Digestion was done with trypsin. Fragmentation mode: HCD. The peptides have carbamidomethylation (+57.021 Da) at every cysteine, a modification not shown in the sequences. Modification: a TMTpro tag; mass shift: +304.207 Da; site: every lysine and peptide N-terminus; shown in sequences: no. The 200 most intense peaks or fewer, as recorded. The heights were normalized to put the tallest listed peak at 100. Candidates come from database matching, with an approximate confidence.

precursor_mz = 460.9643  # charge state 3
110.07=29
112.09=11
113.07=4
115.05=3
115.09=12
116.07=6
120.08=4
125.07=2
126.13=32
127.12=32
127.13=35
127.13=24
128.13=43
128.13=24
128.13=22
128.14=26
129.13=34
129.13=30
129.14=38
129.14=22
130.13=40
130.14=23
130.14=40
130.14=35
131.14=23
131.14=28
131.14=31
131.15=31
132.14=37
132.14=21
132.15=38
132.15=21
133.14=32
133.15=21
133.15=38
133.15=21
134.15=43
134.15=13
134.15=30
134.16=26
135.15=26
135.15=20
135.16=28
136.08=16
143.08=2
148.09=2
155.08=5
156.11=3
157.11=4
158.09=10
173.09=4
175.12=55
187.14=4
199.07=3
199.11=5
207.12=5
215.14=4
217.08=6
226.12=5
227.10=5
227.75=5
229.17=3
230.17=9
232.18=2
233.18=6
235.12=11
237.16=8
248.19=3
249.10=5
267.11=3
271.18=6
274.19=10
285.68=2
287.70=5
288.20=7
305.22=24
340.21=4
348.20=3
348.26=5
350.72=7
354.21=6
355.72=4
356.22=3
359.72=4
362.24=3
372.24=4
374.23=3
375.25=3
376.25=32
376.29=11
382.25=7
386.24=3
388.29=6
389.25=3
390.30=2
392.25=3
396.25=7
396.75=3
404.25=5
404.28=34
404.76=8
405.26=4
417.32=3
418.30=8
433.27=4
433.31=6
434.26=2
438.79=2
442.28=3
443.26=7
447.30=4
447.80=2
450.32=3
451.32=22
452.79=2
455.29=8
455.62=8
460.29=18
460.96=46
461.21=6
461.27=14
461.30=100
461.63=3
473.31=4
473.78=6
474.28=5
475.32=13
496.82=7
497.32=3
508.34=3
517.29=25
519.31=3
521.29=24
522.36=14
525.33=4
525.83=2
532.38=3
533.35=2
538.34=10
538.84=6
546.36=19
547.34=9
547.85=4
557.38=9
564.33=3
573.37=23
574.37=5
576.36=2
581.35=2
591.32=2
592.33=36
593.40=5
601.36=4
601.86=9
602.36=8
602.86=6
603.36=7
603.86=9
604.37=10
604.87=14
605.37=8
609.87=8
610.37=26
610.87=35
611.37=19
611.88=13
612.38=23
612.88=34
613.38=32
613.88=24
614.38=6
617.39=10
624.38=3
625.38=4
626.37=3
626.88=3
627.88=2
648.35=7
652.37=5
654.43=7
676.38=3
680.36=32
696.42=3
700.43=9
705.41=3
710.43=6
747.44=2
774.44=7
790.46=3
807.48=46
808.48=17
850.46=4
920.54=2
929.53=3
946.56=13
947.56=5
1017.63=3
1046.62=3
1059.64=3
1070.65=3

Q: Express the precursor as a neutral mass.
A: (m/z − 1.00728) × 3 = 1379.871 Da.

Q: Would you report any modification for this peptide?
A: No, nothing to report.

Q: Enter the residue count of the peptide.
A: It has 9 residues.

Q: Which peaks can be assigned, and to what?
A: y1 +R 175.12 | y2 +L 288.20 | y3 +T 389.25 | y5 +IA 573.37 | y6 +H 710.43 | y6^2 355.72 | y7 +P 807.48 | y7^2 404.25 | b1 +I 418.30 | b2^2 +R 287.70 | b4^2 +PH 404.76 | b6^2 +IA 496.82 | b7^2 +T 547.34 | y1-H2O 157.11 | y1-NH3 158.09 | y2-NH3 271.18 | y4-H2O 442.28 | y4-NH3 443.26 | y7-NH3 790.46 | y8-NH3 946.56 | y8-NH3^2 473.78 | b2-NH3 557.38 | b3-NH3 654.43 | b4-NH3^2 396.25 | b5-NH3^2 452.79 | b7-H2O^2 538.34 | a1 390.30 | parent-NH3^3 455.29 | parent^3 460.96 | int PHI 348.20 | imm H 110.07 | imm R-NH3 112.09 | tag ion 305.22 | reporter 126.13 | reporter 127.12 | reporter 127.13 | reporter 127.13 | reporter 128.13 | reporter 128.13 | reporter 128.13 | reporter 128.14 | reporter 129.13 | reporter 129.13 | reporter 129.14 | reporter 129.14 | reporter 130.13 | reporter 130.14 | reporter 130.14 | reporter 130.14 | reporter 131.14 | reporter 131.14 | reporter 131.14 | reporter 131.15 | reporter 132.14 | reporter 132.14 | reporter 132.15 | reporter 132.15 | reporter 133.14 | reporter 133.15 | reporter 133.15 | reporter 133.15 | reporter 134.15 | reporter 134.15 | reporter 134.15 | reporter 134.16 | reporter 135.15 | reporter 135.15 | reporter 135.16 | y6^2 M+1 356.22 | b4-NH3^2 M+1 396.75 | b4^2 M+1 405.26 | parent-NH3^3 M+1 455.62 | y8-NH3^2 M+1 474.28 | b6^2 M+1 497.32 | b7-H2O^2 M+1 538.84 | b7^2 M+1 547.85 | y5 M+1 574.37 | y7 M+1 808.48 | y8-NH3 M+1 947.56

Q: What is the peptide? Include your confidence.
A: IRPHIATLR 0.99

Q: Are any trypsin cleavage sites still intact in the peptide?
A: Zero.

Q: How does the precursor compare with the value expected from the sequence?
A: +1.8 ppm, based on a calculated m/z of 460.9635.